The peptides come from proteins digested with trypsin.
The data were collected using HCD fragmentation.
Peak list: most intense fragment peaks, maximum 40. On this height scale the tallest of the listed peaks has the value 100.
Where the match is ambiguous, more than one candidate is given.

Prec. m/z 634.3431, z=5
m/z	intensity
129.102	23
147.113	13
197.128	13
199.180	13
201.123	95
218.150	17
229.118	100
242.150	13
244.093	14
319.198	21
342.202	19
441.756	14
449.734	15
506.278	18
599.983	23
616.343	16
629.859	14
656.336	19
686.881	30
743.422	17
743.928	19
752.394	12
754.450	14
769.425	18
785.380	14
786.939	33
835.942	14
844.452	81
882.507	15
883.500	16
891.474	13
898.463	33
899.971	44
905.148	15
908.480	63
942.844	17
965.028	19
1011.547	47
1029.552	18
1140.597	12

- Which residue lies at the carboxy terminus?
  Lysine (K)

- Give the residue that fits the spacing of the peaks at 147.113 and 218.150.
  Gap 71.037: alanine (A), residue mass 71.037.

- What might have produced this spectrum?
  VELLERELQELQDSLNAEREKVQVTAK
How sure: 99%

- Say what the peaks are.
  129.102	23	y1-H2O
147.113	13	y1
197.128	13	unknown
199.180	13	unknown
201.123	95	a2
218.150	17	y2
229.118	100	b2
242.150	13	LQ internal
244.093	14	QD internal
319.198	21	y3
342.202	19	b3
441.756	14	unknown
449.734	15	unknown
506.278	18	unknown
599.983	23	unknown
616.343	16	unknown
629.859	14	y11^2
656.336	19	unknown
686.881	30	y12^2
743.422	17	y13^2
743.928	19	y13^2 13C
752.394	12	unknown
754.450	14	unknown
769.425	18	unknown
785.380	14	unknown
786.939	33	y14^2
835.942	14	y15-NH3^2
844.452	81	y15^2
882.507	15	unknown
883.500	16	unknown
891.474	13	unknown
898.463	33	unknown
899.971	44	y16-NH3^2
905.148	15	y23^3
908.480	63	y16^2
942.844	17	y24^3
965.028	19	y17^2
1011.547	47	unknown
1029.552	18	y18^2
1140.597	12	unknown

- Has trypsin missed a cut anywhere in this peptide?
  Missed sites: 3, after R6, R19 and K21.

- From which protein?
  Nucleoprotein TPR (TPR, P12270), residues 1228 to 1254.

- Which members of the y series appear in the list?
  y1, y2, y3, y11, y12, y13, y14, y15, y16, y17, y18, y23 and y24.

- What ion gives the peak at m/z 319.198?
  m/z 319.198 is identified as y3, representing the last 3 residues (TAK), charge 1+.